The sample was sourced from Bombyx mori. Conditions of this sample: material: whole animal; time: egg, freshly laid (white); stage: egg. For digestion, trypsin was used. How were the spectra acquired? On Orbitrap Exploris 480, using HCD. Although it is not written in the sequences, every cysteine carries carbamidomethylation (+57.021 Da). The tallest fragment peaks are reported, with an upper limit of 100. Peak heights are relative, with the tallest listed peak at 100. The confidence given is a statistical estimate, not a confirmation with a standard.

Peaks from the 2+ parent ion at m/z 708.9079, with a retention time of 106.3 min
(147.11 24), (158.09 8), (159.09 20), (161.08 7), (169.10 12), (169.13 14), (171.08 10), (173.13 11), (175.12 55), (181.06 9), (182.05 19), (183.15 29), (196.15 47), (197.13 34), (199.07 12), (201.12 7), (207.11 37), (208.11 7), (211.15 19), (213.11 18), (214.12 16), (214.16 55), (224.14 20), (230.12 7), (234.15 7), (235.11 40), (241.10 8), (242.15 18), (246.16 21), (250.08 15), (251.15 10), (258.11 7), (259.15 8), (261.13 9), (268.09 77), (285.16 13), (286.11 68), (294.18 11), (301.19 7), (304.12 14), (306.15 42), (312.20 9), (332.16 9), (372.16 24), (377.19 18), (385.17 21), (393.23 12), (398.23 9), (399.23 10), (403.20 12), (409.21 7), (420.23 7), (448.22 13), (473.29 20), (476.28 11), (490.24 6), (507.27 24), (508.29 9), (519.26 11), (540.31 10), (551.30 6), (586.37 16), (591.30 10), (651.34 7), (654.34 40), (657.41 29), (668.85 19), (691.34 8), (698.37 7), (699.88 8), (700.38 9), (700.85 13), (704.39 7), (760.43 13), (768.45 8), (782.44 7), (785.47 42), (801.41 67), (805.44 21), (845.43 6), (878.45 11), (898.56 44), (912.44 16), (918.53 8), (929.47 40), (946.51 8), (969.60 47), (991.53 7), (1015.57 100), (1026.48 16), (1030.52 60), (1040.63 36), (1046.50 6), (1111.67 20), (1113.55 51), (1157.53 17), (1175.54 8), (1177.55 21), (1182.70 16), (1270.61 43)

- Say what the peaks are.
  {"y1 +R": 175.12, "y2 +A": 246.16, "y5 +GGL": 473.29, "y6 +L": 586.37, "y7 +A": 657.41, "y8 +Q": 785.47, "y9 +L": 898.56, "y10 +A": 969.60, "y11 +A": 1040.63, "y12 +A": 1111.67, "y13 +A": 1182.70, "b2 +AY": 235.11, "b3 +A": 306.15, "b4 +A": 377.19, "b5 +A": 448.22, "b6 +A": 519.26, "y1-NH3": 158.09, "y8-NH3": 768.45, "a2": 207.11, "a5": 420.23, "prec-NH3++": 700.38, "int(AAA)": 214.12}

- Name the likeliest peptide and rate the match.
  #1 AYAAAALQALGGLAR (99%)
Probably mixed in: QIM[Oxidation]TQFFNFAR, charge 2, m/z 709.85; its peaks: b2 242.15, y3 393.23, b4 490.24, y4 507.27, y5 654.34, y6 801.41, y7 929.47, b8 1026.48, y8 1030.52, y9 1177.55